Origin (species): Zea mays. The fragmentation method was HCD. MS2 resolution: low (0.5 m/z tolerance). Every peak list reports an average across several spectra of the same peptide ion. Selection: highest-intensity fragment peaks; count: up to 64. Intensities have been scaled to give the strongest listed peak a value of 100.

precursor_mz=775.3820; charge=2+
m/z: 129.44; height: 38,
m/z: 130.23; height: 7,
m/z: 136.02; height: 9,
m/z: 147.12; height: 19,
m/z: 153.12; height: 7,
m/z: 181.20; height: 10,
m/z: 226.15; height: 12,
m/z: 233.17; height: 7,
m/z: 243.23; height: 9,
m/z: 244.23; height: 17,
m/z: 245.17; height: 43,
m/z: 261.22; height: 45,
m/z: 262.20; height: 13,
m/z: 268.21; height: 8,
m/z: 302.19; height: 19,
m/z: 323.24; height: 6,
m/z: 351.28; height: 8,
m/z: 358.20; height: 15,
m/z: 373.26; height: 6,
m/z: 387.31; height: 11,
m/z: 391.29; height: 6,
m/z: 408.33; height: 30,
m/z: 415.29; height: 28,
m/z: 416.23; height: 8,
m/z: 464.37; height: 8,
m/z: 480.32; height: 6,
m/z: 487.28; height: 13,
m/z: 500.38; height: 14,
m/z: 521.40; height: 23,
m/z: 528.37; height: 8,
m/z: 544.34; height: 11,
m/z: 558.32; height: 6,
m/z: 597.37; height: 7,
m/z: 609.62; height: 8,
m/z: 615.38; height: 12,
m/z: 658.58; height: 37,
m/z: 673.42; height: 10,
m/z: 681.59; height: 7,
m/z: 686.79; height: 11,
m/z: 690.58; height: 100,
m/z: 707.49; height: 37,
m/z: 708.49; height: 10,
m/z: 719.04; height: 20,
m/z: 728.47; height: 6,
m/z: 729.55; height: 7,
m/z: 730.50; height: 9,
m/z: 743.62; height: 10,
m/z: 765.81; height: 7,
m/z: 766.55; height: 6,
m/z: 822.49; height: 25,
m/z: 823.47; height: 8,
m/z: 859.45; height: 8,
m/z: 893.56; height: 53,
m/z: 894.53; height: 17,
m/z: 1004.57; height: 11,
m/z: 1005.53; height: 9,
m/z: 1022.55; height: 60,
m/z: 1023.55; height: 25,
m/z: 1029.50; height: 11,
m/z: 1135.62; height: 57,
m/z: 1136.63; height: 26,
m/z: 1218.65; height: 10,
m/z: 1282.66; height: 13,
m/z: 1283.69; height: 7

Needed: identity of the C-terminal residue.
That is lysine (K).

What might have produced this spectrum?
IGPM[Oxidation]LEADGELFNK
Estimated confidence: very strong, 99%

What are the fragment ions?
147.12 = y1+, 261.22 = y2+, 408.33 = y3+, 521.40 = y4+, 707.49 = y6+, 822.49 = y7+, 893.56 = y8+, 1022.55 = y9+, 1135.62 = y10+, 1282.66 = y11+, 690.58 = y12++, 719.04 = y13++, 268.21 = b3+, 415.29 = b4+, 528.37 = b5+, 728.47 = b7+, 1029.50 = b10+, 243.23 = y2-H2O+, 244.23 = y2-NH3+, 391.29 = y3-NH3+, 1004.57 = y9-H2O+, 681.59 = y12-H2O++, 153.12 = b2-H2O+, 387.31 = a4+, 500.38 = a5+, 766.55 = p-H2O++, 416.23 = b4+ 13C, 708.49 = y6+ 13C, 823.47 = y7+ 13C, 894.53 = y8+ 13C, 1023.55 = y9+ 13C, 1136.63 = y10+ 13C, 1283.69 = y11+ 13C

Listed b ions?
b3, b4, b5, b7 and b10.

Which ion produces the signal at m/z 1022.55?
For m/z 1022.55, the assignment is y9+: the last 9 residues (EADGELFNK), charge 1+.